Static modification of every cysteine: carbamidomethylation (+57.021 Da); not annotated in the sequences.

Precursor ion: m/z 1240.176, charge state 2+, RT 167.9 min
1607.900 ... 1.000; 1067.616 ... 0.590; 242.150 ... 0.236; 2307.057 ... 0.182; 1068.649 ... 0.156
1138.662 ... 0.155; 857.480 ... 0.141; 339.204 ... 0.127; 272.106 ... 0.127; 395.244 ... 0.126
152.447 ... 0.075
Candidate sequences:
#1 LQASMVLEPQLMAPIQQGQVIGK	0.60
#2 anything else	0.40
Identified fragments:
1607.900 ... 1.000 = y15; 1067.616 ... 0.590 = y10; 242.150 ... 0.236 = b2; 2307.057 ... 0.182 = ?; 1068.649 ... 0.156 = ?
1138.662 ... 0.155 = y11; 857.480 ... 0.141 = y8; 339.204 ... 0.127 = internal PQL; 272.106 ... 0.127 = ?; 395.244 ... 0.126 = ?
152.447 ... 0.075 = ?

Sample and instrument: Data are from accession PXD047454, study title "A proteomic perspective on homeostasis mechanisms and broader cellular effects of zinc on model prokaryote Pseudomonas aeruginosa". The analysed material came from Pseudomonas aeruginosa PAO1. Recorded for this sample: material: cells; medium: M9 minimal medium; time: 16 h (mid-log phase). The protease used was trypsin. The peptides were measured on Q Exactive.